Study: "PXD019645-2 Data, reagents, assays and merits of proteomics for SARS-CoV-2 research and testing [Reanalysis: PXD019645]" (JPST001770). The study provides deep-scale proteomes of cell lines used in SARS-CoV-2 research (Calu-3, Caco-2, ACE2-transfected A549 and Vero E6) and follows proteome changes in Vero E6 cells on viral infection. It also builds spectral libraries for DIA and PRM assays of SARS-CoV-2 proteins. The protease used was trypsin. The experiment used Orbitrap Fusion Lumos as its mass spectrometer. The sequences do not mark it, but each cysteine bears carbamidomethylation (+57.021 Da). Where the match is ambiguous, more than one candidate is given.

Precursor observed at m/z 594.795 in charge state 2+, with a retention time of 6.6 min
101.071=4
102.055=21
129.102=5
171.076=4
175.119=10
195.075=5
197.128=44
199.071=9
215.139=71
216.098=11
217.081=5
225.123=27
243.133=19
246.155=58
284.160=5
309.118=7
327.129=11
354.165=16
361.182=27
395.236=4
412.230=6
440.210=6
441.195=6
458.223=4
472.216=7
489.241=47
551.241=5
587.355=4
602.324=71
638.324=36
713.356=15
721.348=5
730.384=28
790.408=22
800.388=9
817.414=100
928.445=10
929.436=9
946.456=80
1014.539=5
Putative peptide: ELESQLQDAR, probability 0.99
PTMs: none
Molecular formula: C48H81N15O20
Calculated monoisotopic mass: 1187.5782 Da
Cleavages seen: 8 of 9
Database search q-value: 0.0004
Observed mass: 1187.575 Da
Order taken from the database: E1-L2
Annotation: imm. Q (101.071) | a1 (102.055) | y1 (175.119) | internal ES-H2O (199.071) | a2 (215.139) | internal SQ (216.098) | internal ES (217.081) | b2-H2O (225.123) | b2 (243.133) | y2 (246.155) | b3-H2O (354.165) | y3 (361.182) | b4-H2O (441.195) | internal LESQ (458.223) | y4-NH3 (472.216) | y4 (489.241) | y5 (602.324) | y6-NH3 (713.356) | y6 (730.384) | y7-NH3 (800.388) | y7 (817.414) | y8-H2O (928.445) | y8-NH3 (929.436) | y8 (946.456)